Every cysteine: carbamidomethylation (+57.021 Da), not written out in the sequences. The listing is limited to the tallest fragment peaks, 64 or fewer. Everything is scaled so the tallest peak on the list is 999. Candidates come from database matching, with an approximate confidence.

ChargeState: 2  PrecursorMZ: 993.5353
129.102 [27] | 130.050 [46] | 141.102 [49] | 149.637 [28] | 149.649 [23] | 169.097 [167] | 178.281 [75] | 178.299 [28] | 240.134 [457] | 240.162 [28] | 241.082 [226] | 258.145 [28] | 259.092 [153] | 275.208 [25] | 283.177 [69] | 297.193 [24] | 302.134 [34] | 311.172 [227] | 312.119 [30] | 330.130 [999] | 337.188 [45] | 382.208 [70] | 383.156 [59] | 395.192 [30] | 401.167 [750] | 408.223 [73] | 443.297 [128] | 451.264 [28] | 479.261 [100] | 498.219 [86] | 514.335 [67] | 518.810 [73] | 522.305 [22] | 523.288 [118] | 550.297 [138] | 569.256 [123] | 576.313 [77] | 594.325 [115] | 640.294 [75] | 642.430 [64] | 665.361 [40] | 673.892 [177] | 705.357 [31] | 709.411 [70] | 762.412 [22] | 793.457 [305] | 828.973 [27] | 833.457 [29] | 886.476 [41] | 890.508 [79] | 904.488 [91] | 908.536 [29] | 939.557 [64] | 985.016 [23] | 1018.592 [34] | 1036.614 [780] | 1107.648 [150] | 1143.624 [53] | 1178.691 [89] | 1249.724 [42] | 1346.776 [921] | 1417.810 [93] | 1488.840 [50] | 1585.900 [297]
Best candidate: (ac)-SEAAPAAPAAAPPAEKAPAKK
Estimated confidence: 99%
Elemental formula: C88H144N24O28
Error: -1.1 ppm
Explained intensity: 88%
What each peak is:
275.208 → y2
443.297 → y4
514.335 → y5
642.430 → y6
939.557 → y9
1036.614 → y10
518.810 → y10²⁺
1107.648 → y11
1178.691 → y12
1249.724 → y13
1346.776 → y14
673.892 → y14²⁺
1417.810 → y15
709.411 → y15²⁺
1488.840 → y16
1585.900 → y17
793.457 → y17²⁺
828.973 → y18²⁺
130.050 → b1
259.092 → b2
330.130 → b3
401.167 → b4
498.219 → b5
569.256 → b6
640.294 → b7
129.102 → y1-H2O
241.082 → b2-H2O
312.119 → b3-H2O
383.156 → b4-H2O
302.134 → a3
985.016 → p-NH3²⁺
141.102 → int. AP-CO
169.097 → int. AP
240.134 → int. AAP
258.145 → int. EK
297.193 → int. KAP
311.172 → int. AAPA
337.188 → int. PAAP
395.192 → int. PPAE
408.223 → int. PAAPA
479.261 → int. PAAPAA
523.288 → int. PPAEK
594.325 → int. PPAEKA

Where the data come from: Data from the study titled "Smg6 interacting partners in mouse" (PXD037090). The specimen is from Mus musculus. Digestion of the proteins employed trypsin. These are HCD spectra acquired on LTQ Orbitrap Elite.